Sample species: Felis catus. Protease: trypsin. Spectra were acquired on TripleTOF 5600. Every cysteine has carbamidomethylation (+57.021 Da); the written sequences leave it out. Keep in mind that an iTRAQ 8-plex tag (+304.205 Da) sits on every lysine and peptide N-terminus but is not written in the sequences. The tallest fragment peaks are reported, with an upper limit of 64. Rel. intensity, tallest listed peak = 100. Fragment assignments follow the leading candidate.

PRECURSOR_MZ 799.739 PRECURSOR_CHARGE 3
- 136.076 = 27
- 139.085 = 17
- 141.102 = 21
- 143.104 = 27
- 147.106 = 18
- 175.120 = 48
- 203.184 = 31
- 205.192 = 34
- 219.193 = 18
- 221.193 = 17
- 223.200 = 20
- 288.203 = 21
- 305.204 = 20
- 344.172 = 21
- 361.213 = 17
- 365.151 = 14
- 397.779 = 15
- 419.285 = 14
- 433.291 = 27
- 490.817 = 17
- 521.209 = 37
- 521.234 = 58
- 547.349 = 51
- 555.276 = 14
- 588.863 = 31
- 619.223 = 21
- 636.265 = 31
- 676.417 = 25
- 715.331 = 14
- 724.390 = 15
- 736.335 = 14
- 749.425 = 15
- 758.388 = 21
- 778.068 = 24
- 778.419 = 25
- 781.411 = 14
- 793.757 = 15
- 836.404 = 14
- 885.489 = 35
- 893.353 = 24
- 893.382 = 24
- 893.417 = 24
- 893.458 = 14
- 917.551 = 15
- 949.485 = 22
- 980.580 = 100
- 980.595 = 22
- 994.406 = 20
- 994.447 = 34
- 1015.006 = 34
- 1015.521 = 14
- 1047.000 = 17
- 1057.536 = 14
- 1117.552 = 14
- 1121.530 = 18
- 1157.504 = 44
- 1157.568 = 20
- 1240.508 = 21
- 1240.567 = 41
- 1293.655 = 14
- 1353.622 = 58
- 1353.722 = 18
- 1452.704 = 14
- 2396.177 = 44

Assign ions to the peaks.
y1 +R (175.120) | y3 +CW (521.234) | y4 +D (636.265) | y7 +GTV (893.382) | y8 +T (994.447) | y9 +Y (1157.504) | b3^2+ +KGA (433.291) | b4 +D (980.595) | b5^2+ +I (547.349) | y2-NH3 (344.172) | y4-NH3 (619.223) | p-CH4SO^3+ (778.419) | Y immonium (136.076)

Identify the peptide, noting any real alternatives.
1. KGADIM[Oxidation]YTGTVDCWR, 0.99

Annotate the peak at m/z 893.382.
The ion observed at m/z 893.382 is y7. It represents the last 7 residues (GTVDCWR), charge 1+.

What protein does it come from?
ADP/ATP translocase (SLC25A4, A0ABI7X1I6), residues 245 to 259.

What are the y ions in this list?
y1, y3, y4, y7, y8 and y9.

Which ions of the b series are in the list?
b3, b4 and b5.